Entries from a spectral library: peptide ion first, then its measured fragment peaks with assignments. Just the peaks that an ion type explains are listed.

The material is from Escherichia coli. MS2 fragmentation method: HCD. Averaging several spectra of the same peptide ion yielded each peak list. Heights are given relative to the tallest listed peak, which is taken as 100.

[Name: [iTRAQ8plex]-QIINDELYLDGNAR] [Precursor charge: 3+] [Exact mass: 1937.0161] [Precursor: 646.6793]
|MZ|Int.|ion|
|---:|---:|---:|
|1130.644|9|b(7)|
|1017.561|32|b(6)|
|989.572|5|a(6)|
|921.488|9|y(8)|
|888.514|15|b(5)|
|809.397|12|y(7) 13C|
|808.407|34|y(7)|
|773.493|5|b(4)|
|659.443|15|b(3)|
|546.357|39|b(2)|
|532.252|35|y(5)|
|518.362|7|a(2)|
|433.272|59|b(1)|
|417.224|52|y(4)|
|343.166|5|internal IND|
|305.212|15|cleaved tag|
|245.079|7|internal DE|
|230.079|11|internal ND|
|186.089|5|internal NA|
|175.120|26|y(1)|
|158.094|8|y(1)-NH3|
|136.077|100|imm. Y|
|102.056|15|imm. E|
|101.072|6|imm. Q|
How sure: 0.99

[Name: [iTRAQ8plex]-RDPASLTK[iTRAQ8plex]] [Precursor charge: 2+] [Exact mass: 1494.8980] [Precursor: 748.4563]
|MZ|Int.|ion|
|---:|---:|---:|
|1045.606|10|b(7)|
|1028.584|9|b(7)-NH3|
|1027.594|8|b(7)-H2O|
|1017.608|9|a(7)|
|944.555|10|b(6)|
|920.578|39|y(6)|
|916.557|10|a(6)|
|739.948|36|p-NH3++|
|739.455|12|p-H2O++|
|576.343|100|b(2)|
|559.316|52|b(2)-NH3|
|552.368|14|y(2)|
|461.314|26|b(1)|
|451.319|48|y(1)|
|305.212|26|cleaved tag|
How sure: 0.99

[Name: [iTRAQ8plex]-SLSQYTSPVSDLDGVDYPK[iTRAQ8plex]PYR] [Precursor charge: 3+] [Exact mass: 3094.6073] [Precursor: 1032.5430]
|MZ|Int.|ion|
|---:|---:|---:|
|1828.893|13|y(13)|
|1697.831|18|b(13)|
|1626.869|10|y(11)|
|1513.772|21|y(10)|
|1469.728|11|b(11)|
|1398.765|36|y(9)|
|1242.677|35|y(7)|
|1127.655|56|y(6)|
|1071.558|39|b(7)|
|1053.543|30|b(7)-H2O|
|984.524|27|b(6)|
|966.525|10|b(6)-H2O|
|964.591|53|y(5)|
|884.495|12|b(5) 13C|
|883.478|37|b(5)|
|720.421|51|b(4)|
|699.890|50|y(9)++|
|592.360|20|b(3)|
|564.331|100|y(6)++|
|505.328|35|b(2)|
|482.798|29|y(5)++|
|477.336|9|a(2)|
|435.239|46|y(3)|
|399.190|16|internal PVSD|
|392.243|52|b(1)|
|305.211|38|cleaved tag|
|284.161|9|internal SPV|
|197.130|16|internal PV|
|175.120|45|y(1)|
|169.134|34|internal PV-CO|
|157.098|15|internal GV|
|136.076|55|imm. Y|
|101.072|9|imm. Q|
How sure: 0.99

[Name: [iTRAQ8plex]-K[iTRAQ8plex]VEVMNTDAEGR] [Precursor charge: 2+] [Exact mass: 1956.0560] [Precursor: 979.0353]
|MZ|Int.|ion|
|---:|---:|---:|
|1725.921|7|b(10)|
|1525.852|12|b(8)|
|1220.565|41|y(11)|
|1121.495|19|y(10)|
|992.454|17|y(9)|
|970.035|9|p-H2O++|
|965.623|12|b(3)|
|893.389|14|y(8)|
|836.583|11|b(2)|
|763.438|8|b(8)++|
|762.339|7|y(7)|
|737.513|48|b(1)|
|709.515|6|a(1)|
|648.302|6|y(6)|
|547.253|9|y(5)|
|432.224|100|y(4)|
|305.212|22|cleaved tag|
|232.142|70|y(2)|
|215.117|7|y(2)-NH3|
|175.120|25|y(1)|
|158.094|13|y(1)-NH3|
How sure: 0.99